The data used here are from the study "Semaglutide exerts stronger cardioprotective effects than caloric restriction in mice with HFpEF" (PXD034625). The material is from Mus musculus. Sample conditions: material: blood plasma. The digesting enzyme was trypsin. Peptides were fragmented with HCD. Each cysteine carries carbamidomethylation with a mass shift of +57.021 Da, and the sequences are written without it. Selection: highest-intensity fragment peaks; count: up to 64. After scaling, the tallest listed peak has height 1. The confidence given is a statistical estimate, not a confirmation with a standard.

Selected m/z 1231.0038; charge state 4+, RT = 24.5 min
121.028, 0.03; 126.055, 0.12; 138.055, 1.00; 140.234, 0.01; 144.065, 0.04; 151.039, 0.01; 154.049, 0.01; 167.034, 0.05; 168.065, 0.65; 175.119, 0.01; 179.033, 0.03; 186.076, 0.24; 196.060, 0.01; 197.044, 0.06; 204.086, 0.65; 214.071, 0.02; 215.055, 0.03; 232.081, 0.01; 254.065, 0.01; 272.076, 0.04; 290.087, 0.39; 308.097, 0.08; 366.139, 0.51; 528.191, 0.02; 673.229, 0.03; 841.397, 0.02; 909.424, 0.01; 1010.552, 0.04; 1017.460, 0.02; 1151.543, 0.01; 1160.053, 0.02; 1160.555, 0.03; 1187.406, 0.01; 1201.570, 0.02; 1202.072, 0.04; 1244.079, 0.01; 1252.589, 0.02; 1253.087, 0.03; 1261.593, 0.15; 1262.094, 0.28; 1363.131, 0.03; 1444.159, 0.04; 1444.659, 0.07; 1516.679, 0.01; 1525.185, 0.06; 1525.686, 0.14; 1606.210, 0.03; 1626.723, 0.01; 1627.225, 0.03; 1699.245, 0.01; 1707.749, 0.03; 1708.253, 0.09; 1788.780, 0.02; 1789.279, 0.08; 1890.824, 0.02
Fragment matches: no assignments
Best candidate: no reliable match